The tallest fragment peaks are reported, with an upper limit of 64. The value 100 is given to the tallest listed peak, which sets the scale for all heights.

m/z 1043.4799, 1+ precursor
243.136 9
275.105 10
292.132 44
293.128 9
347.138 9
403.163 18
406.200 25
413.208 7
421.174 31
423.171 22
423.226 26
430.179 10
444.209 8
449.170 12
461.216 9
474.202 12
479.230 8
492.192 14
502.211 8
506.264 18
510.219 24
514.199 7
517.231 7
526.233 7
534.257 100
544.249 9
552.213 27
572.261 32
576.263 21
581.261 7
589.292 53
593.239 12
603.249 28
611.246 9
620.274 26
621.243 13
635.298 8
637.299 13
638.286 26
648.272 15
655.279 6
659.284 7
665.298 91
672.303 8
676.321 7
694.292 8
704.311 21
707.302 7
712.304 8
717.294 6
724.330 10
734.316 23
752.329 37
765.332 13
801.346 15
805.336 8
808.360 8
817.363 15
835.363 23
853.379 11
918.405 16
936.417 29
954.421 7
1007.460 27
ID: LEYQMSTTA
Estimated confidence: firm, 99%
Elemental formula: C44H70N10O17S
Calculated monoisotopic mass: 1042.4641 Da
Precursor error: +8.2 ppm
Species: Homo sapiens
Measured neutral mass: 1042.473 Da
Stretches of unproven order: L1-E2
Ion assignments: y5 = 510.219 | y6 = 638.286 | y7 = 801.346 | b2 = 243.136 | b3 = 406.200 | b4 = 534.257 | b5 = 665.298 | b6 = 752.329 | b7 = 853.379 | b8 = 954.421 | y6-H2O = 620.274 | b4-NH3 = 517.231 | b5-NH3 = 648.272 | b6-H2O = 734.316 | b7-H2O = 835.363 | b8-H2O = 936.417 | a4 = 506.264 | a5 = 637.299 | a6 = 724.330 | YQ internal = 292.132 | QMS internal = 347.138 | EYQ-H2O internal = 403.163 | EYQ internal = 421.174 | YQM internal = 423.171 | EYQM internal = 552.213

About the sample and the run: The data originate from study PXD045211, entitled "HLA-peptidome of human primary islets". The sample was sourced from Homo sapiens. Sample conditions: material: pancreatic islets; clinical group: non-diabetic donor; treatment: none (untreated); extract: HLA class I-bound peptides (W6/32 immunoprecipitation). Prep note: protease digestion skipped. Tandem mass spectra were obtained on timsTOF SCP.